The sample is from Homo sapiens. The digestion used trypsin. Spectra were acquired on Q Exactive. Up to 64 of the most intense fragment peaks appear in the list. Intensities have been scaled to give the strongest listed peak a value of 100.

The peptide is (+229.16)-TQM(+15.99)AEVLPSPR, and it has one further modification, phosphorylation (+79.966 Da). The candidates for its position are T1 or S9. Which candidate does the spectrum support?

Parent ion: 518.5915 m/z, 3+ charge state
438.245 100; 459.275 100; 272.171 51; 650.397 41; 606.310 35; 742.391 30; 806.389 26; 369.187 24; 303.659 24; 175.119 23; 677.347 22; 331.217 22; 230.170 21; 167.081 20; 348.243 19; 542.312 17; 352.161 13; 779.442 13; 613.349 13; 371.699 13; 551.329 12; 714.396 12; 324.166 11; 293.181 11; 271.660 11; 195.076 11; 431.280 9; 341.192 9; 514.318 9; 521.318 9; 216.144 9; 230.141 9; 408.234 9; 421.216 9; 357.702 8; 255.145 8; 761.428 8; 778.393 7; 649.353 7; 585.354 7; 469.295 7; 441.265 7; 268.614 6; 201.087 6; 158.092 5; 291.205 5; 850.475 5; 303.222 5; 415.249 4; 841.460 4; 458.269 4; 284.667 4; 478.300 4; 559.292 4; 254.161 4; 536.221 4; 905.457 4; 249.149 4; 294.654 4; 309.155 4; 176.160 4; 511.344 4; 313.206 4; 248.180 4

S9 fits b2 at 459.275, b3 at 606.310 and b5 at 806.389; the alternative, T1, fails to. The site turns out to be S9: (+229.16)-TQM(+15.99)AEVLPS(+79.97)PR.

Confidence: 0.99
Peak assignments: 158.092 is y1-NH3, 175.119 is y1, 201.087 is internal AE, 230.170 is tag ion, 254.161 is y2-H2O, 255.145 is y2-NH3, 268.614 is y4++, 272.171 is y2, 303.222 is a1, 331.217 is b1, 341.192 is y3-H3PO4, 431.280 is a2, 438.245 is y4-H3PO4, 441.265 is b2-H2O, 459.275 is b2, 536.221 is y4, 542.312 is b3-CH4SO, 551.329 is y5-H3PO4, 606.310 is b3, 613.349 is b4-CH4SO, 649.353 is a4, 650.397 is y6-H3PO4, 677.347 is b4, 742.391 is b5-CH4SO, 778.393 is a5, 779.442 is y7-H3PO4, 806.389 is b5, 841.460 is b6-CH4SO, 850.475 is y8-H3PO4, 905.457 is b6